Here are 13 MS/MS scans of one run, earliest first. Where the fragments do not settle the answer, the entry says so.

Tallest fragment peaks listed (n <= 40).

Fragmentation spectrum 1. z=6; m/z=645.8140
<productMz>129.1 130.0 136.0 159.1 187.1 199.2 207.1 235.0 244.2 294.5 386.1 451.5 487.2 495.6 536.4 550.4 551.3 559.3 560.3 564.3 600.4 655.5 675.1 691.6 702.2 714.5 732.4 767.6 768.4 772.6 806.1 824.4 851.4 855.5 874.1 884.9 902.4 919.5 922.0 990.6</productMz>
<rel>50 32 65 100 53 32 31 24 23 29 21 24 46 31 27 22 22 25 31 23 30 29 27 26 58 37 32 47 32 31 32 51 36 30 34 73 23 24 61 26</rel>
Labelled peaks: y_9 = 990.6; y_12^2+ = 675.1; y_13^2+ = 732.4; y_15^2+ = 824.4; y_16^2+ = 874.1; y_24^3+ = 884.9; b_3 = 386.1; b_4 = 487.2; b_4^2+ = 244.2; b_5 = 600.4; b_6 = 714.5; b_8 = 902.4; imm(W) = 159.1
Call: TRQTLNSTWQGTDLMHNHVLADDDQSSLDSLGRR as its M+2 isotope, probability 0.85
Modifications: none | Order not fixed by the main ion series: T1-Q3, S7-T8, W9-Q10, G11-H18, L20-A21, D23-Q25, S26-R34

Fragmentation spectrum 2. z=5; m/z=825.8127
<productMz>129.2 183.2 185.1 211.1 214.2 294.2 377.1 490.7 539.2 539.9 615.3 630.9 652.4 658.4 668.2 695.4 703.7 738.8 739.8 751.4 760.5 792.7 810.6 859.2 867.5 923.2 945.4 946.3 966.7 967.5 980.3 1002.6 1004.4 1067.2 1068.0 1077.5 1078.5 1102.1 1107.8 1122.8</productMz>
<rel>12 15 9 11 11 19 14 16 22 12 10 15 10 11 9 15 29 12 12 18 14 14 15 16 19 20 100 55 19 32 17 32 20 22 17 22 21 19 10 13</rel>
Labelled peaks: y_2 = 294.2; y_8 = 980.3; y_8^2+ = 490.7; y_9 = 1077.5; y_17^2+ = 1002.6; y_18^2+ = 1067.2; b_12^2+ = 703.7; b_14^2+ = 810.6; b_15^2+ = 867.5; y_1-18 = 129.2; a_2 = 214.2; y_4-17 or y_9^2+ = 539.2
Call: QLTAHLQDVNRELTNQQEASVERQQQPPPETFDFK as its M+3 isotope, probability 0.65 / Q(+0.98)LTAHLQDVNRELTNQQEASVERQQQPPPETFDFK as its M+2 isotope, probability 0.10 / QLTAHLQDVN(+0.98)RELTNQQEASVERQQQPPPETFDFK as its M+2 isotope, probability 0.05

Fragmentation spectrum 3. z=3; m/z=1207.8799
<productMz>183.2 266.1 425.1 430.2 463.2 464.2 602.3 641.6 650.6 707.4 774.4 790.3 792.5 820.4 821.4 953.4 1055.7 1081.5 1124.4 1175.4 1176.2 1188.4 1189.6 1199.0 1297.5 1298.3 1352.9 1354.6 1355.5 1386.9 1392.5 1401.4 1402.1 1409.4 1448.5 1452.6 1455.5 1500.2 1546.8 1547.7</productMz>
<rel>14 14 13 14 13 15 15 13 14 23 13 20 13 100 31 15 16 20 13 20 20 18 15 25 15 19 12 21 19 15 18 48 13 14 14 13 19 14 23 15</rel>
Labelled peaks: y_3 = 425.1; y_6 = 790.3; y_7 = 953.4; y_8 = 1081.5; y_10 = 1297.5; y_11 = 1354.6; y_12 = 1455.5; y_25^2+ = 1352.9; y_26^2+ = 1401.4; b_2 = 266.1; b_3^2+ = 183.2; b_4 = 464.2; b_6 = 707.4; b_7 = 820.4; b_14^2+ = 774.4; b_7 isotope = 821.4; y_11 isotope = 1355.5
Call: HQVVQDLPPAN(+0.98)TFVGTGDTTSTGSEQYSDYSYR, probability 0.70

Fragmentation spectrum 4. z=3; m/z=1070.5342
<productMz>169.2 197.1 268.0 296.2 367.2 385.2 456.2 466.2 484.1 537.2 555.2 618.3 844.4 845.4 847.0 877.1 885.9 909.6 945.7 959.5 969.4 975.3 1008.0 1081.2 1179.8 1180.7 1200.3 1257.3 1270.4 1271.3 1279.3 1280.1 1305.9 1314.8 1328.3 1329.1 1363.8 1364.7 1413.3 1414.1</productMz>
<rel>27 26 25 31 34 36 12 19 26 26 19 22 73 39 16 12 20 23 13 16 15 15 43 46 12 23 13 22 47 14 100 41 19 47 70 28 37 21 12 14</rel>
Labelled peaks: y_5 = 618.3; y_7 = 844.4; y_8 = 959.5; y_16^2+ = 945.7; y_23^2+ = 1328.3; y_23^3+ = 885.9; y_24^2+ = 1363.8; y_24^3+ = 909.6; y_25^2+ = 1413.3; y_27^3+ = 1008.0; b_4 = 385.2; b_5 = 484.1; b_6 = 555.2; b_10 = 969.4; y_24-98^2+ = 1314.8; b_3-18 = 268.0; b_4-18 = 367.2; b_5-18 = 466.2; b_6-18 = 537.2; a_5 = 456.2; y_23-98^2+ or y_22^2+ = 1279.3; y_7 isotope = 845.4
Call: TSPVVAPTSEPSS(+79.97)PLHTQLLKDPEPAFQR, probability 0.40 / TSPVVAPTS(+79.97)EPSSPLHTQLLKDPEPAFQR, probability 0.25 / TSPVVAPTSEPS(+79.97)SPLHTQLLKDPEPAFQR, probability 0.10 / TSPVVAPT(+79.97)SEPSSPLHTQLLKDPEPAFQR, probability 0.05

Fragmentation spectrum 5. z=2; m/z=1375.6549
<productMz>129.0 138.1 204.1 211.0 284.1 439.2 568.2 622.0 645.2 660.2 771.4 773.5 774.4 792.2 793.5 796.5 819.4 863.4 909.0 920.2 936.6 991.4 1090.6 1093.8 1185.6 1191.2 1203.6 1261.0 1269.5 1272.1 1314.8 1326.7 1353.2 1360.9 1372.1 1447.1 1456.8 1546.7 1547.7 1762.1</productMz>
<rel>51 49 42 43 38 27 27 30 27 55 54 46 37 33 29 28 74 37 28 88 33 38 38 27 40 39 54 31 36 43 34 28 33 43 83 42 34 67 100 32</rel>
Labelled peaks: y_7 = 792.2; y_8 = 863.4; y_9 = 920.2; y_10 = 991.4; y_11 = 1090.6; y_15 = 1546.7; b_7 = 660.2; b_8 = 773.5; b_12 = 1203.6; y_1-18 = 129.0; y_6-18 = 645.2; b_12-18 = 1185.6
Call: GELSDTGIESLTPEETVAGAEEQATSK as its M+1 isotope, probability 0.90
Modifications: none | Order not fixed by the main ion series: G1-G7, E9-T12, P13-T16, E21-K27

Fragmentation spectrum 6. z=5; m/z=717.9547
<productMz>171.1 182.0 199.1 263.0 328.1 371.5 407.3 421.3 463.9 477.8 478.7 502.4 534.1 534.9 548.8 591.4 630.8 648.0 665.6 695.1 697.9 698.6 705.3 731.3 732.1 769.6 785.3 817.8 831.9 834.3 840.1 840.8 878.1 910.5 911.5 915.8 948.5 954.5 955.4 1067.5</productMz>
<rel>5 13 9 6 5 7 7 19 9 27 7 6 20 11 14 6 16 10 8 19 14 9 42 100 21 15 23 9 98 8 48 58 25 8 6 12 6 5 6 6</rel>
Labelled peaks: y_7^2+ = 407.3; y_8 = 910.5; y_10^2+ = 591.4; y_11^2+ = 648.0; y_18^3+ = 731.3; y_19^3+ = 769.6; y_21^3+ = 840.1; y_22^3+ = 878.1; y_23^3+ = 915.8; b_2 = 263.0; b_8 = 954.5; b_8^2+ = 477.8; b_9 = 1067.5; b_12^2+ = 697.9; b_7^2+ or a_4 = 421.3; y_9^2+ or b_9^2+ = 534.1
Call: DM(+15.99)GEHRVILPDDVRDFIEHLDRPPGSSYFR as its M+1 isotope, probability 0.90
Modifications: oxidation on M2 | Order not fixed by the main ion series: D1-M2, G3-V7, P10-D11, V13-H19, D21-R22, P24-R30

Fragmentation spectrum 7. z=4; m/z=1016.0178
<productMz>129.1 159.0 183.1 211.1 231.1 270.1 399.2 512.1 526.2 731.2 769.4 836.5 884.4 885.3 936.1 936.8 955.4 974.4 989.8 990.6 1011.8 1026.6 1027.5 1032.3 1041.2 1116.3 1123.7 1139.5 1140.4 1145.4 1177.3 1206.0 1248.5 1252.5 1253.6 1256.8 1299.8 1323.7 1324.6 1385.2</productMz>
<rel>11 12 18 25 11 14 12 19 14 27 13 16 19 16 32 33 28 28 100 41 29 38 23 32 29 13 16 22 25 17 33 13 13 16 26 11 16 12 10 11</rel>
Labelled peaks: y_4 = 526.2; y_6 = 769.4; y_7 = 884.4; y_8 = 955.4; y_9 = 1026.6; y_10 = 1139.5; y_11 = 1252.5; y_12 = 1323.7; y_13^2+ = 731.2; y_18^2+ = 989.8; y_32^3+ = 1177.3; y_34^3+ = 1248.5; b_19^2+ = 1041.2; b_24^2+ = 1299.8; b_28^3+ = 1011.8; b_4-18 = 399.2; b_19-18^2+ = 1032.3; y_9 isotope = 1027.5; y_12 isotope = 1324.6
Call: DTVTIGKDGTRDYTEIDSIPPLPLHALLAADQDTSYR as its M+3 isotope, probability 0.90
Modifications: none | Order not fixed by the main ion series: D1-V3, T4-I5, G6-I19, P20-L24, Q32-D33, T34-R37

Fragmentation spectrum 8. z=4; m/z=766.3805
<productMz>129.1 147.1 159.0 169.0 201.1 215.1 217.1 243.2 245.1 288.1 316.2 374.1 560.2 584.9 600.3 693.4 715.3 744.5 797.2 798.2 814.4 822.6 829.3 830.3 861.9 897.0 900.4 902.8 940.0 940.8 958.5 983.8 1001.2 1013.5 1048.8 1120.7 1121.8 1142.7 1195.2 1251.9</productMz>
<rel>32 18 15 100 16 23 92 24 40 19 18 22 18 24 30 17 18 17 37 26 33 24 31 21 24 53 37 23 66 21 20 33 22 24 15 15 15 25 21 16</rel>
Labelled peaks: y_1 = 147.1; y_5 = 600.3; y_6 = 715.3; y_7 = 829.3; y_8 = 900.4; y_9 = 1013.5; y_10 = 1142.7; y_21^2+ = 1195.2; y_21^3+ = 797.2; y_22^2+ = 1251.9; y_23^3+ = 897.0; y_24^3+ = 940.0; y_25^3+ = 983.8; b_2 = 245.1; b_3 = 374.1; b_4 = 560.2; y_1-18 = 129.1; y_2-17 = 243.2; a_2 = 217.1; imm(W) = 159.0; y_7 isotope = 830.3
Call: LMEWLEESEKSLDSELEIANDPDKIK as its M+1 isotope, probability 0.90
Modifications: none | Order not fixed by the main ion series: E6-L16, P22-I25

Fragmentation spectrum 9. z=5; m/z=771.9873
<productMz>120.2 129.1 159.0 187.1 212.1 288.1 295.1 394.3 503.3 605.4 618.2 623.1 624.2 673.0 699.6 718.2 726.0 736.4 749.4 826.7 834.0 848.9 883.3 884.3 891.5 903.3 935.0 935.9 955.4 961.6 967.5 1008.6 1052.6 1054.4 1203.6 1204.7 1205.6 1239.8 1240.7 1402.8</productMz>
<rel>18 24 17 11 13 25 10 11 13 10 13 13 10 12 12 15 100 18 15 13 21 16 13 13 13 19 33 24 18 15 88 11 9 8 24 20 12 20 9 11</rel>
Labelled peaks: y_2 = 288.1; y_4 = 503.3; y_5 = 618.2; y_6 = 749.4; y_10 = 1203.6; y_17^2+ = 1008.6; y_17^3+ = 673.0; y_21^2+ = 1239.8; y_21^3+ = 826.7; y_24^3+ = 935.0; y_25^3+ = 967.5; b_2 = 295.1; b_3 = 394.3; b_5 = 623.1; b_6 = 736.4; b_7 = 883.3; b_23^3+ = 884.3; imm(W) = 159.0; y_10 isotope = 1204.7
Call: FM(+15.99)VQTIFAPPNISDMEAVWKEAKPDELMDSKLR as its M+3 isotope, probability 0.85
Modifications: oxidation on M2 | Order not fixed by the main ion series: F1-M2, Q4-T5, P10-I12, S13-E16, A17-K23, P24-L27, S30-K31, L32-R33

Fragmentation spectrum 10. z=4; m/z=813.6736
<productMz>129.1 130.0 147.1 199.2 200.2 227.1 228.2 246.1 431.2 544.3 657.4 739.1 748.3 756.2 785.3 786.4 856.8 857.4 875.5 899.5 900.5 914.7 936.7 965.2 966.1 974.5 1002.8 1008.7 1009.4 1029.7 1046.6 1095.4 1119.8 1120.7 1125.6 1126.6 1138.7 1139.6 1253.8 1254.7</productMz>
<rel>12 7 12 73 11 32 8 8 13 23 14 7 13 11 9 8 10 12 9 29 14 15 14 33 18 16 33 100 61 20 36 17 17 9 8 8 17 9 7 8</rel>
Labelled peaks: y_1 = 147.1; y_2 = 246.1; y_4 = 431.2; y_5 = 544.3; y_6 = 657.4; y_7 = 785.3; y_8 = 899.5; y_10 = 1125.6; y_11 = 1253.8; y_13^2+ = 756.2; y_15^2+ = 856.8; y_16^2+ = 914.7; y_17^2+ = 965.2; y_18^2+ = 1029.7; y_19^2+ = 1095.4; y_20^2+ = 1138.7; y_24^3+ = 936.7; y_26^3+ = 1008.7; y_27^3+ = 1046.6; b_2 = 227.1; b_7 = 875.5; b_8 = 974.5; b_19^2+ = 1119.8; y_1-18 = 129.1; a_2 = 199.2; y_8 isotope = 900.5; y_10 isotope = 1126.6
Call: LLSEERFVSMETDSDEKQLLNQILNAVK as its M+2 isotope, probability 0.98
Modifications: none | Order not fixed by the main ion series: S3-E4, E5-F7, S14-D15, E16-K17, N25-A26

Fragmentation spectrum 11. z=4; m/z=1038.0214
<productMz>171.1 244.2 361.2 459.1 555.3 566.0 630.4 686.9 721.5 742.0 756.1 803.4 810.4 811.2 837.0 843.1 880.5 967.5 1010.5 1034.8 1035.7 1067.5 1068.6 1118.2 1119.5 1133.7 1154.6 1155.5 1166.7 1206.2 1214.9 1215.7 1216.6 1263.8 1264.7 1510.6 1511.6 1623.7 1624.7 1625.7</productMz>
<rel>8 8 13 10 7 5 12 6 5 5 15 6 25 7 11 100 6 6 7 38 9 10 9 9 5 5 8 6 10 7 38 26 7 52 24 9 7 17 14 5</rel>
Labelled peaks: y_2 = 244.2; y_5 = 555.3; y_10 = 1010.5; y_11 = 1067.5; y_12 = 1154.6; y_20^2+ = 1034.8; y_21^2+ = 1118.2; y_22^2+ = 1166.7; y_24^2+ = 1263.8; y_24^3+ = 843.1; y_25^3+ = 880.5; b_2 = 171.1; b_11 = 1119.5; b_14 = 1510.6; b_14^2+ = 756.1; b_15 = 1623.7; y_23-18^2+ = 1206.2; y_24-18^3+ = 837.0; y_23^3+ or y_24-98^3+ = 810.4; y_23^2+ or y_24-98^2+ = 1214.9; y_11 isotope = 1068.6; y_12 isotope = 1155.5; b_14 isotope = 1511.6; b_15 isotope = 1624.7
Call: VAAETDFSKGLDFEIPPPS(+79.97)PPLNLHELSGPAEGTPLTPK, probability 0.85
Modifications: phosphorylation on S19 | Mass error: +4.1 ppm | Order not fixed by the main ion series: V1-A2, A3-L11, D12-E14, P20-L27, P30-T34, P35-T37, P38-K39

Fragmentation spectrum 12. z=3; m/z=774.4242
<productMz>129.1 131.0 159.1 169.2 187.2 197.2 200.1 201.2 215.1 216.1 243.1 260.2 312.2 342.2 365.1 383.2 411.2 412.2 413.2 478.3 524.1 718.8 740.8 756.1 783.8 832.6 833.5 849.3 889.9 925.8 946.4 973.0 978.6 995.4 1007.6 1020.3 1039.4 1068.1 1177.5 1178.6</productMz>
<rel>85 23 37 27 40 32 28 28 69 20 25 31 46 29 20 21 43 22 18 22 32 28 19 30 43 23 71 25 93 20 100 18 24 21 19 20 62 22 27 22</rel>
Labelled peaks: y_2 = 260.2; y_4 = 478.3; y_7 = 849.3; y_10 = 1177.5; y_12^2+ = 718.8; y_13^2+ = 783.8; y_15^2+ = 889.9; y_16^2+ = 946.4; y_17^2+ = 995.4; y_18^2+ = 1039.4; b_2 = 243.1; y_1-18 = 129.1; b_3-18 = 312.2; b_4-18 = 411.2; a_2 = 215.1; y_10 isotope = 1178.6
Call: ELSVLLVEMKEAQEEIAFLK as its M+2 isotope, probability 0.90 / ELSVLLVEMKEAQ(+0.98)EEIAFLK as its M+1 isotope, probability 0.10
Modifications: none | Order not fixed by the main ion series: E1-L2, L6-V7, M9-K10, E11-Q13, E14-I16, A17-F18, L19-K20

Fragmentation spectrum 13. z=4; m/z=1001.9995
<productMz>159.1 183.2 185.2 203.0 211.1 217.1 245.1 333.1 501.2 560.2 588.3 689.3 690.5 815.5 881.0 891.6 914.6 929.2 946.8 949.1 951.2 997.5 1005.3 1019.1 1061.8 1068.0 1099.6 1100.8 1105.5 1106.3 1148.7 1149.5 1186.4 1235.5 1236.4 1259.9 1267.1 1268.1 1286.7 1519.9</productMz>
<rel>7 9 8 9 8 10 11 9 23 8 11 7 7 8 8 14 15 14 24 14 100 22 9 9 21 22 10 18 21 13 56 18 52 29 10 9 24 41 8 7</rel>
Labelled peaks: y_2 = 333.1; y_4 = 501.2; y_5 = 588.3; y_7 = 815.5; y_8 = 929.2; y_15^2+ = 891.6; y_17^2+ = 997.5; y_29^3+ = 1148.7; y_30^3+ = 1186.4; b_2 = 203.0; b_5 = 560.2; b_6 = 689.3; b_8 = 949.1; b_9 = 1105.5; b_17^2+ = 1005.3; b_2-18 = 185.2; y_18^2+ or b_18^2+ = 1061.8; imm(W) = 159.1; b_9 isotope = 1106.3
Call: SDPFLEIFRMNDDATQQLVHRTEVVMNNLSPAWK as its M+3 isotope, probability 0.95
Modifications: none | Order not fixed by the main ion series: S1-D2, P3-F4, I7-F8, M10-Q17, L18-V19, H20-M26, N28-L29, P31-A32, W33-K34

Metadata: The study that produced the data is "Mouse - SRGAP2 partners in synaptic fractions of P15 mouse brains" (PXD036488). Material from Mus musculus was analysed. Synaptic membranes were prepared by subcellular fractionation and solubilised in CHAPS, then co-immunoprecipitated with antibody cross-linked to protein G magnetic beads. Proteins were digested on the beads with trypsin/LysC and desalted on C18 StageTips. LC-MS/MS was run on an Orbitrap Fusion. Experimental condition: strain: Swiss; material: brain synaptic membrane fraction; time: postnatal day 15; extract: co-immunoprecipitation, on-bead tryptic digest. For digestion, trypsin was used. Mass spectrometer Orbitrap Fusion, fragmentation HCD. Fragments were measured at unit resolution, so match them within 0.5 m/z.